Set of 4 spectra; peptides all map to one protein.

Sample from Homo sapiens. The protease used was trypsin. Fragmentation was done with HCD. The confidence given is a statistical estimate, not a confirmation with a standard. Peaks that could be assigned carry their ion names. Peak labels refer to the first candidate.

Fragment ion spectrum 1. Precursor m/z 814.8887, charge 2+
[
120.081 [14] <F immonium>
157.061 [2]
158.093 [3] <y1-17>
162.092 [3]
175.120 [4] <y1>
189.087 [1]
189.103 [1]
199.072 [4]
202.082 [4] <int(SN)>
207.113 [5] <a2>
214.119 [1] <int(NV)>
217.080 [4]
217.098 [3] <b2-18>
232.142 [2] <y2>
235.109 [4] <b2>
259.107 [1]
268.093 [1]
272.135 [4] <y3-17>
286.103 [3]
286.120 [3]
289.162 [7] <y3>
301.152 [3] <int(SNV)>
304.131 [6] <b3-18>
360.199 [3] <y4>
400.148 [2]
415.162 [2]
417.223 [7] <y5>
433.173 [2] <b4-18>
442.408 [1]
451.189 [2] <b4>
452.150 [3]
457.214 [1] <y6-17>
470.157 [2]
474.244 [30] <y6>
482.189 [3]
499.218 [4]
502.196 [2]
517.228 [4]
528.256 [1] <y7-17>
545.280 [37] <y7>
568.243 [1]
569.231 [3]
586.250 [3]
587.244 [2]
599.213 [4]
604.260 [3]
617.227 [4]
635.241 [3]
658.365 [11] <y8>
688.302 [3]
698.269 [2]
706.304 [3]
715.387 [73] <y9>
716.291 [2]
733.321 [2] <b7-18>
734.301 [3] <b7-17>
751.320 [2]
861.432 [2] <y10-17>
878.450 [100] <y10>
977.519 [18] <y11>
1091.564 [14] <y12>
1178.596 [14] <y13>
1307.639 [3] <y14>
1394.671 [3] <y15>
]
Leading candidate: FSSQ[+0.9840]SNVYGLAGGAGGR (99%)

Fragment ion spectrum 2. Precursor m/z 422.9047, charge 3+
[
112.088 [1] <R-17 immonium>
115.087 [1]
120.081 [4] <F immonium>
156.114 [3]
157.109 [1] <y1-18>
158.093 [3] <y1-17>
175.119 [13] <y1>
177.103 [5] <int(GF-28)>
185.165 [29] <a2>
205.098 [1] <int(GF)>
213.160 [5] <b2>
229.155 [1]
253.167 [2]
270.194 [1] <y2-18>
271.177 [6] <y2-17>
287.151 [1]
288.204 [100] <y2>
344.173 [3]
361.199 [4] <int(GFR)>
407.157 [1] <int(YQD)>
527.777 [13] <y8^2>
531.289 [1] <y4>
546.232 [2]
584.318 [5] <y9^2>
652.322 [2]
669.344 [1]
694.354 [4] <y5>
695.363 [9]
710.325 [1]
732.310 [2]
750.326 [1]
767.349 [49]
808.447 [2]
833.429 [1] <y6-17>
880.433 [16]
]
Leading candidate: VLGFRYQDLR (99%)

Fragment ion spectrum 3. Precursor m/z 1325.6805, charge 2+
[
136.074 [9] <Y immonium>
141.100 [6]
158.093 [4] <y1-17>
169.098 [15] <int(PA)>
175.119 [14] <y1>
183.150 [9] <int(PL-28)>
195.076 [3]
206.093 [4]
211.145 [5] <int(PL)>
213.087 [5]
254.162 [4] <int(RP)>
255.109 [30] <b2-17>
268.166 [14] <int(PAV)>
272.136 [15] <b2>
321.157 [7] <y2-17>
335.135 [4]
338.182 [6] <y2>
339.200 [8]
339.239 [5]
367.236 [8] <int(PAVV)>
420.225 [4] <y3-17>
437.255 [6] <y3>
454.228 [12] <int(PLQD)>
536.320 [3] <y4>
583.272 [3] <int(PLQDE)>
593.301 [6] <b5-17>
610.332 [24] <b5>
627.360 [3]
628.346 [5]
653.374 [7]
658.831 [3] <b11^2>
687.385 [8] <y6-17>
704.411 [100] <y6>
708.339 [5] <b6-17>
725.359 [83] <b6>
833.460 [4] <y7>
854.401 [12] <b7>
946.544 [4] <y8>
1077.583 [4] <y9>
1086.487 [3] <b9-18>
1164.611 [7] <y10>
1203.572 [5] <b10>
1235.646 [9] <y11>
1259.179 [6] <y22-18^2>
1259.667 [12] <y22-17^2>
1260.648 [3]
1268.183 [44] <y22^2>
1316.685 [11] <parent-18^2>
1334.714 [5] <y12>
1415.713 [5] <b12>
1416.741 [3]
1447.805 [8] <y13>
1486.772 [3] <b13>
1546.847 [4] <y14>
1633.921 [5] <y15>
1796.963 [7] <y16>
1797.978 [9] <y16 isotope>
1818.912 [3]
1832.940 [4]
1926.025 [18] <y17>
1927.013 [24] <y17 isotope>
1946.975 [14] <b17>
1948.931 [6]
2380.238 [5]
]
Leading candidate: DRPLQDEYSVLVASMLEPAVVYR (99%)

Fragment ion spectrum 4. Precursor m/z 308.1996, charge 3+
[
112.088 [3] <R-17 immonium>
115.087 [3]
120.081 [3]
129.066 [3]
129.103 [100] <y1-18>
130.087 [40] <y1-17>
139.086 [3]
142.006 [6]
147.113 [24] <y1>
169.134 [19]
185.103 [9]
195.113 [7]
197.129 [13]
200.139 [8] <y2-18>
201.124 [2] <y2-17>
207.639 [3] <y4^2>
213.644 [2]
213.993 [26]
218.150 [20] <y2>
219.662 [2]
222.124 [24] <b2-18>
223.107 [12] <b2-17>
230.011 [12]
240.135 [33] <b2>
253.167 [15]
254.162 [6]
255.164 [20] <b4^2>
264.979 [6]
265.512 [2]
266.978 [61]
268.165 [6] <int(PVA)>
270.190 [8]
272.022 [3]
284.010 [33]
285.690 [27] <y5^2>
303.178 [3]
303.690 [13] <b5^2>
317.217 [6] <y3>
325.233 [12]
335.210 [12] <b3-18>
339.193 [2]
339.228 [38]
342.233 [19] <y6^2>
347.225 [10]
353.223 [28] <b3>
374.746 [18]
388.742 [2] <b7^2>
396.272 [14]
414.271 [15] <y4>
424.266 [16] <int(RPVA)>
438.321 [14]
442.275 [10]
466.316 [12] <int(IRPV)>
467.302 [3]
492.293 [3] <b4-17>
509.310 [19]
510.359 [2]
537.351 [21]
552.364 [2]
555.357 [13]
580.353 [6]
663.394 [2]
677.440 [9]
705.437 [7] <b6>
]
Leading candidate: [-17.0265]-QKIRPVAK (99%)

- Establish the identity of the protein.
  KICSTOR complex protein kaptin (KPTN, Q9Y664).

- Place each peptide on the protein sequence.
  FSSQSNVYGLAGGAGGR (22-38), VLGFRYQDLR (50-59), QKIRPVAK (60-67), DRPLQDEYSVLVASMLEPAVVYR (266-288).

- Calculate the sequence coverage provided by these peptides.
  Residue count: 58 covered of 436 total (13%).